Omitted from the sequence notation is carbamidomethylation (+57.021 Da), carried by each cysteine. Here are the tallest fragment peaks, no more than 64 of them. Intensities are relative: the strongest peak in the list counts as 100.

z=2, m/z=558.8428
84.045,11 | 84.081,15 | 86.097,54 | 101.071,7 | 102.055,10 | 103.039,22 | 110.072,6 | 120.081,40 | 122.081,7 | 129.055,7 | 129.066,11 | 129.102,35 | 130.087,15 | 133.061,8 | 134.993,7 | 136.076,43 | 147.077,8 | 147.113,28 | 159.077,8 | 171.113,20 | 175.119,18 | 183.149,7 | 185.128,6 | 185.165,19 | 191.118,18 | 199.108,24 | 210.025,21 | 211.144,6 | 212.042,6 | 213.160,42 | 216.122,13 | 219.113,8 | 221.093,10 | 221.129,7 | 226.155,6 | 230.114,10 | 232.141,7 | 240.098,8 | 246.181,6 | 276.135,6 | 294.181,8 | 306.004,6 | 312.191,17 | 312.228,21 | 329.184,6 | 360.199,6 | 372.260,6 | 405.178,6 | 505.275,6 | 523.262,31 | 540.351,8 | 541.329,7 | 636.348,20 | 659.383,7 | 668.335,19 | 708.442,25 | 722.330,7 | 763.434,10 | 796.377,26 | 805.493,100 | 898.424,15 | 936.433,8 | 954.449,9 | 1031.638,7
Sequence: TPLPPAPAPKK - near certain, 99%
Formula: C53H89N13O13
Share of listed intensity explained: 36%
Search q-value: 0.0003
Source protein: ADP,ATP carrier protein 2 (PET9, P18239)
Position in protein: 9-19
Organism: Saccharomyces cerevisiae
Labelled peaks: y1 = 147.11, y3 = 372.26, y5 = 540.35, y7 = 708.44, y8 = 805.49, b2 = 199.11, b3 = 312.19, y1-H2O = 129.10, y1-NH3 = 130.09, b3-H2O = 294.18, a2 = 171.11, K-NH3 immonium = 84.08, L/I immonium = 86.10

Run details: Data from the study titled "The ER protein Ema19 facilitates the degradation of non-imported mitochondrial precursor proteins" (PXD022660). The study's record names Chlamydomonas reinhardtii and Saccharomyces cerevisiae. Digestion: trypsin. The mass spectrometer used for acquisition was Q Exactive HF. The software merged each recognised isotope cluster into one peak at charge 1.